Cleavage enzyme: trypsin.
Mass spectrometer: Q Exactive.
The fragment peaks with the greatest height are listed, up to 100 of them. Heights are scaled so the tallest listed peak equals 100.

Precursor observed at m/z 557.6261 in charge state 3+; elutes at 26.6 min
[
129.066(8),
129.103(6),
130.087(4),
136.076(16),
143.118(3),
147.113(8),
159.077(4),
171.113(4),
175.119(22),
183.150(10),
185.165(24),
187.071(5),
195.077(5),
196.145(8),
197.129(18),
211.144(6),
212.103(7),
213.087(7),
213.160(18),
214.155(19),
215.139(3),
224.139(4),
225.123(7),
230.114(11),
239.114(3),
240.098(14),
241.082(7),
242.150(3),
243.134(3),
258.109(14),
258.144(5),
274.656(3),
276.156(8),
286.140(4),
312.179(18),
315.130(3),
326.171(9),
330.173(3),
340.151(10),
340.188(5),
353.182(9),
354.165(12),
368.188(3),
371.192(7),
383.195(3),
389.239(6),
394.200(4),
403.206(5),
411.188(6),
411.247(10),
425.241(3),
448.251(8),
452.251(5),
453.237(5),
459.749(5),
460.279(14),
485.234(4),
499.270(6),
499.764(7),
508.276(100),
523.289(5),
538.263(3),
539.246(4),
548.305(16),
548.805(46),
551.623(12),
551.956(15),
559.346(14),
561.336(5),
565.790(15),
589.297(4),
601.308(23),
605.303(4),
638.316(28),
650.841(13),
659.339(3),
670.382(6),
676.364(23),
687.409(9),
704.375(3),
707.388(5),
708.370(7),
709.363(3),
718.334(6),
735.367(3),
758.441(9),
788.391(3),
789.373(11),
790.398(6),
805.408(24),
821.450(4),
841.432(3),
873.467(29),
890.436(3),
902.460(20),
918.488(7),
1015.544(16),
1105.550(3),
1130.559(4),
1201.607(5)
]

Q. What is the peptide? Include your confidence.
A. QEIVADPLEQHVHR - confident

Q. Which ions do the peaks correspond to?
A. 143.12 VA-CO internal, 159.08 AD-CO internal, 171.11 VA internal, 175.12 y1, 183.15 PL-CO internal, 187.07 AD internal, 211.14 PL internal, 213.09 DP internal, 215.14 EI-CO internal, 225.12 EI-H2O internal, 230.11 a2, 240.10 b2-H2O, 241.08 b2-NH3, 243.13 EI internal, 258.11 b2, 274.66 y4 2+, 286.14 VAD internal, 312.18 y2, 326.17 DPL internal, 330.17 y5-NH3 2+, 340.19 PLE internal, 353.18 b3-H2O, 354.17 b3-NH3, 371.19 b3, 383.20 VADP internal, 394.20 y6-H2O 2+, 403.21 y6 2+, 411.25 y3, 452.25 b4-H2O, 453.24 b4-NH3, 459.75 y7 2+, 499.27 y8-H2O 2+, 499.76 y8-NH3 2+, 508.28 y8 2+, 523.29 b5-H2O, 548.31 y4, 551.62 precursor-H2O 3+, 551.96 precursor-H2O 3+ 13C, 565.79 y9 2+, 601.31 y10 2+, 605.30 PLEQH internal, 638.32 b6-H2O, 650.84 y11 2+, 659.34 y5-NH3, 676.36 y5, 704.38 PLEQHV internal, 707.39 y12 2+, 735.37 b7-H2O, 805.41 y6, 918.49 y7, 1015.54 y8, 1105.55 b10-H2O, 1201.61 y10
Likely interfering peptide: IVLAEGEEVR [z=2] - 213.16 b2, 589.30 y5, 718.33 y6, 789.37 y7, 841.43 b8, 902.46 y8